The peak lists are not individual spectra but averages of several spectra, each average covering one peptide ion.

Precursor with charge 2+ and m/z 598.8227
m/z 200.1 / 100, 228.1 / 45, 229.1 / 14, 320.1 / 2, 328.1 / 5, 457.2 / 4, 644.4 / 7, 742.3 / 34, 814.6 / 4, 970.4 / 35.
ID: NIVEPAQQAAR (prob. 60%)
Peak labels: 200.1 -> a_2 | 228.1 -> b_2 | 644.4 -> y_6

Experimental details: Sample from Zea mays. Peptides were fragmented with HCD. Low-resolution MS/MS; allow 0.5 m/z on fragment masses.